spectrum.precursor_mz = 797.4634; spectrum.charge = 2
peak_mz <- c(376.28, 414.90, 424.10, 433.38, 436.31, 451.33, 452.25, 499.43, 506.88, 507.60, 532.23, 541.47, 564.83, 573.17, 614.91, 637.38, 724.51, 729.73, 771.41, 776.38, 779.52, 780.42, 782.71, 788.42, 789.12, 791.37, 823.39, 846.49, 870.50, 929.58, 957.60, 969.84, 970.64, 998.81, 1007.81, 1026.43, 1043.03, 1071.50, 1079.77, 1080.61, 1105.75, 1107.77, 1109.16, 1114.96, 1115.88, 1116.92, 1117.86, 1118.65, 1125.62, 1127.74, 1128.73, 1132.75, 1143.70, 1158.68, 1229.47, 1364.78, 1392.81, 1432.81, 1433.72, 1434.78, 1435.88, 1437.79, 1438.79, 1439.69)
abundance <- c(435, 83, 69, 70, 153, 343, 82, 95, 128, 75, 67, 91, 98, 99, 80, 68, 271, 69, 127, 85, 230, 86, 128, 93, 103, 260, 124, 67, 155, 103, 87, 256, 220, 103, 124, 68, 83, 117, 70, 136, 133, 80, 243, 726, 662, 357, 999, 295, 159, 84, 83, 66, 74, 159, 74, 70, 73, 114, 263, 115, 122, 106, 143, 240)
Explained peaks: 433.38 y(1)-18 | 436.31 b(1) | 451.33 y(1) | 452.25 y(1) isotope | 637.38 y(3) | 724.51 y(4) | 771.41 b(4) | 788.42 p-18(2+) | 870.50 b(5) | 929.58 a(6) | 957.60 b(6) | 970.64 y(6) | 1026.43 b(7)-18 | 1125.62 b(8)-18 | 1143.70 b(8) | 1158.68 y(8)
Top hit: (+304.21)-MSTFVSSVK(+304.21) [confident]
PTMs: a TMTpro tag on the N-terminus and a TMTpro tag on K9
Matched intensity: 21%
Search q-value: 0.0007
Residues whose order the peaks leave open: S2-T3, S7-V8

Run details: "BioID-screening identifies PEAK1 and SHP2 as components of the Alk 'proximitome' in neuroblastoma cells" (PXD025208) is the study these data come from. Organism(s): Homo sapiens. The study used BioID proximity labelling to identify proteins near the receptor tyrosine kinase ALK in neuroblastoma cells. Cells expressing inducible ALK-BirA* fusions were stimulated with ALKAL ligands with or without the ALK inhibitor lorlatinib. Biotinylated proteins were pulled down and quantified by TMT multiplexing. The sample: strain: neuroblastoma cell line expressing inducible ALK-BirA*; material: cells; extract: streptavidin pull-down of biotinylated proteins. Digestion enzyme: trypsin. Recorded with CID fragmentation (instrument: Orbitrap Fusion Lumos). Fragment masses are of low resolution, good to about 0.5 m/z.